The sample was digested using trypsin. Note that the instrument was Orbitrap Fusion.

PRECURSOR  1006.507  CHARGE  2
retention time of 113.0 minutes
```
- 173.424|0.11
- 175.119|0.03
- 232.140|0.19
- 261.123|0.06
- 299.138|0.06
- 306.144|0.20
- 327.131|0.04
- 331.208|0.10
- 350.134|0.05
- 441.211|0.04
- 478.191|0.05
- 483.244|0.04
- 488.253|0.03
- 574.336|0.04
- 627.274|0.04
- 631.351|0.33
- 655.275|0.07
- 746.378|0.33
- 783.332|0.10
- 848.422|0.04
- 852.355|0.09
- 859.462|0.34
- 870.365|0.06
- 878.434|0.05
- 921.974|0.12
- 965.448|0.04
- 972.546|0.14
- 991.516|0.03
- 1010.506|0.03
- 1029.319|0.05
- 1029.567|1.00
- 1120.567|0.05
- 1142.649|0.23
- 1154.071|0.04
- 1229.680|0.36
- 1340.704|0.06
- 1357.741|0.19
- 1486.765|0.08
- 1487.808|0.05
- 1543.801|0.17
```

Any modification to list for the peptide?
The answer is no.

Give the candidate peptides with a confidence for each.
AAYYGEQSIGLLDGGSVVGR
Posterior probability: 99%

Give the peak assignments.
y1 at 175.119, y2 at 232.140, internal-YY-CO at 299.138, b3 at 306.144, internal-YY at 327.131, y3 at 331.208, internal-YGE at 350.134, internal-YGEQ at 478.191, y6 at 574.336, a6 at 627.274, y7 at 631.351, b6 at 655.275, y8 at 746.378, b7 at 783.332, b8-H2O at 852.355, y9 at 859.462, b8 at 870.365, y10 at 972.546, y11 at 1029.567, y12 at 1142.649, y13 at 1229.680, y14-NH3 at 1340.704, y14 at 1357.741, y16 at 1543.801

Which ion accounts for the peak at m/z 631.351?
Ion y7 is the peak at m/z 631.351: the last 7 residues (GGSVVGR), charge 1+.

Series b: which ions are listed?
b3, b6, b7 and b8.

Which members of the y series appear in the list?
y1, y2, y3, y6, y7, y8, y9, y10, y11, y12, y13, y14 and y16.

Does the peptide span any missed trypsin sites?
No.